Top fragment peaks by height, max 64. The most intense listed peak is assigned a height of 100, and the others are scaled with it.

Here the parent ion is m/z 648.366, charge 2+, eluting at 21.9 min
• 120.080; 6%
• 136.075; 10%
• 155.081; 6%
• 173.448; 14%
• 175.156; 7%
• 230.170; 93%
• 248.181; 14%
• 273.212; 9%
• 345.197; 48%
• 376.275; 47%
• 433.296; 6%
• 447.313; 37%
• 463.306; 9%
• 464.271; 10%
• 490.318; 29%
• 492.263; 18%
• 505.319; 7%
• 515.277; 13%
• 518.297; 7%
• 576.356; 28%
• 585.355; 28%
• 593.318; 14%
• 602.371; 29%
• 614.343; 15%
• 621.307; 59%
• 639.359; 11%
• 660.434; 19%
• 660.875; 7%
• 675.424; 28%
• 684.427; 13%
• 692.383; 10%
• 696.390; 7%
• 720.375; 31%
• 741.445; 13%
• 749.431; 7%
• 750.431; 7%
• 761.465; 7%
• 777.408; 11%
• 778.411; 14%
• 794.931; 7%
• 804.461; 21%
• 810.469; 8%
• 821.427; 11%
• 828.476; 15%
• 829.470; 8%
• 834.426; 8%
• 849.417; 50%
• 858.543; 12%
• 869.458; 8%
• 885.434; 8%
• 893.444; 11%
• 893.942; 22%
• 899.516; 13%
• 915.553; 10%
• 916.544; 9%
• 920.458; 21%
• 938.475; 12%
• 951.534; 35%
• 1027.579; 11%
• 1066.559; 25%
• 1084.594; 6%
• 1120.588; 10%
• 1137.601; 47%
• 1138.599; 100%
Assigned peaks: 376.275 = y1 | 447.313 = y2 | 576.356 = y3 | 675.424 = y4 | 804.461 = y5 | 951.534 = y6 | 345.197 = b1 | 492.263 = b2 | 621.307 = b3 | 720.375 = b4 | 849.417 = b5 | 920.458 = b6 | 464.271 = a2 | 593.318 = a3 | 692.383 = a4 | 821.427 = a5 | 639.359 = p-H2O(2+) | 120.080 = imm F | 230.170 = tag ion
Putative peptide: (tmt)-DFEVEAK(tmt), probability 99%
Formula: C53[13C]8H96N10[15N]2O18 | Theoretical neutral mass: 1294.7175 Da | Explained intensity: 47% | Cleavages seen: 6 of 6 | Measured neutral mass: 1294.717 Da | Order not shown by the fragments: none

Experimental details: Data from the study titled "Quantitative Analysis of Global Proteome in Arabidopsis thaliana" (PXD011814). Sample species: Arabidopsis thaliana. The sample: material: seedling. The proteins had been digested by trypsin. The instrument was Q Exactive, and the fragmentation method was HCD.